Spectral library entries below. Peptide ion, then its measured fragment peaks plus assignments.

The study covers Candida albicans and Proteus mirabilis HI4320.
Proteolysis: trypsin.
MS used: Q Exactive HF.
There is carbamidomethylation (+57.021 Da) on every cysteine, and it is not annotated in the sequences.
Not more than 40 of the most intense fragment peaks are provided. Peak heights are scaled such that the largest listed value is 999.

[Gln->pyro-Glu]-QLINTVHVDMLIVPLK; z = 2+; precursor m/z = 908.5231
1. 120.0809 239
2. 129.1019 250 [y1-H2O+]
3. 130.0862 265 [y1-NH3+]
4. 136.0759 126
5. 147.1128 540 [y1+]
6. 171.1491 242
7. 175.1179 136
8. 183.1493 480 [internal PL-CO]
9. 185.1641 111
10. 197.1284 168 [a2+]
11. 199.1450 121
12. 209.1024 119
13. 211.1443 247 [internal PL]
14. 213.0865 124
15. 217.1361 142
16. 226.1191 301
17. 228.1332 133 [internal IN]
18. 260.1967 323 [y2+]
19. 355.1606 248
20. 357.2502 999 [y3+]
21. 372.1670 229
22. 456.3225 100 [y4+]
23. 471.2326 162
24. 524.2814 157
25. 535.2873 327 [b5-H2O+]
26. 553.2999 158 [b5+]
27. 596.2861 195
28. 634.3547 141 [b6-H2O+]
29. 700.3363 116
30. 709.3644 155
31. 789.4218 249 [b7+]
32. 808.4310 128
33. 888.4898 183 [b8+]
34. 895.4515 101
35. 896.4576 109
36. 1003.5171 227 [b9+]
37. 1010.4706 170
38. 1123.5585 128
39. 1134.5476 309 [b10+]
40. 1247.6367 373 [b11+]
Posterior probability: 99%

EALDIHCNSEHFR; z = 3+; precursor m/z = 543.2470
1. 120.0809 73 [Imm-F]
2. 129.1021 193
3. 130.0863 58
4. 136.0755 70
5. 147.1125 160
6. 155.0808 77
7. 158.0920 52 [y1-NH3+]
8. 166.0608 34
9. 169.0970 51
10. 169.1331 64
11. 173.0921 86 [a2+]
12. 175.1189 151 [y1+]
13. 183.0760 35 [b2-H2O+]
14. 197.1282 49
15. 201.1230 96
16. 226.1544 159
17. 229.1179 201
18. 244.1651 999
19. 246.1242 71
20. 247.1055 62
21. 251.1496 37
22. 264.1341 33
23. 300.1545 85
24. 303.1765 57
25. 315.2023 423
26. 322.1871 79 [y2+]
27. 348.1677 34
28. 366.1777 38
29. 416.2614 65
30. 444.2462 53
31. 459.2454 97 [y3+]
32. 579.3220 42
33. 664.3268 50
34. 675.3204 36 [y5+]
35. 763.3941 105
36. 789.3590 61 [y6+]
37. 794.4180 51
38. 862.4586 63
39. 949.3934 123 [y7+]
40. 959.5161 130
Posterior probability: 99%

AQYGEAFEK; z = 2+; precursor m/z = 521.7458
1. 120.0810 483 [Imm-F]
2. 129.1024 372 [y1-H2O+]
3. 130.0865 243 [y1-NH3+]
4. 136.0617 112
5. 136.0756 380 [Imm-Y]
6. 138.0550 111
7. 147.1134 282 [y1+]
8. 152.0570 284
9. 155.0812 171
10. 166.0498 729
11. 172.1081 128 [a2+]
12. 175.1188 475
13. 183.0765 976 [b2-NH3+]
14. 187.0716 214 [internal GE]
15. 200.1029 999 [b2+]
16. 201.0863 144 [internal EA]
17. 201.1232 92
18. 219.1121 131 [internal AF]
19. 221.0922 117 [internal YG]
20. 257.1365 246
21. 258.1080 410 [internal GEA]
22. 258.1437 266 [y2-H2O+]
23. 271.1395 127
24. 276.1554 198 [y2+]
25. 277.1166 123 [internal FE]
26. 285.1348 236
27. 316.1760 152
28. 350.1361 194 [internal YGE]
29. 402.2428 200
30. 414.1903 97
31. 421.1706 106 [internal YGEA]
32. 423.2255 287 [y3+]
33. 494.2603 244 [y4+]
34. 531.2917 202
35. 644.3746 450
36. 680.3210 256 [y6+]
37. 773.4161 364
38. 843.3830 196 [y7+]
39. 844.4550 948
40. 955.4715 162
Posterior probability: 99%

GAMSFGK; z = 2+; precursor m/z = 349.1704
1. 120.0811 979 [Imm-F]
2. 127.0869 190
3. 129.0662 164 [b2+]
4. 129.1025 708 [y1-H2O+]
5. 130.0653 186
6. 130.0866 364 [y1-NH3+]
7. 132.0809 199
8. 136.0759 439
9. 141.1024 67
10. 146.0632 69
11. 147.1129 413 [y1+]
12. 158.0928 161
13. 159.0917 415
14. 168.0768 211
15. 170.0603 200
16. 175.0897 87
17. 175.1193 586
18. 183.1494 118
19. 186.0886 69
20. 186.1238 269 [y2-H2O+]
21. 187.1078 78 [y2-NH3+]
22. 191.0845 82
23. 204.1345 999 [y2+]
24. 207.1131 293
25. 219.0805 81
26. 235.1080 74
27. 286.1182 291
28. 288.2032 314
29. 295.1514 90
30. 312.1783 162
31. 332.1245 528
32. 351.2027 405 [y3+]
33. 425.2609 123
34. 438.2351 589 [y4+]
35. 486.2685 62
36. 487.2993 90
37. 512.2945 306
38. 551.2618 67 [y5-H2O+]
39. 569.2757 208 [y5+]
40. 600.3876 81
Posterior probability: 98%

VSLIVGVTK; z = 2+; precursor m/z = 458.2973
1. 120.0809 700
2. 129.1026 428 [y1-H2O+]
3. 130.0861 258 [y1-NH3+]
4. 136.0757 573
5. 147.1125 397 [y1+]
6. 158.0920 203
7. 159.1129 236 [a2+]
8. 169.1332 515
9. 173.1279 289
10. 175.1185 999
11. 185.0923 471
12. 185.1648 168
13. 187.1075 227 [b2+]
14. 197.1282 669
15. 199.1807 528
16. 200.1393 529
17. 201.1233 275
18. 213.0867 485
19. 227.1746 336
20. 228.1332 205
21. 235.1081 212
22. 237.1234 317
23. 248.1601 511 [y2+]
24. 270.1805 201 [internal IVG]
25. 282.1809 209 [b3-H2O+]
26. 289.1602 190
27. 302.8282 162
28. 326.1696 173
29. 327.2018 171
30. 356.1934 391
31. 357.2132 164 [internal VGVT]
32. 373.2191 535
33. 404.2469 369 [y4+]
34. 444.2539 469
35. 503.3182 451 [y5+]
36. 591.3246 837
37. 616.4042 215 [y6+]
38. 720.3638 312
39. 803.4067 254
40. 816.5125 197 [y8+]
Posterior probability: 99%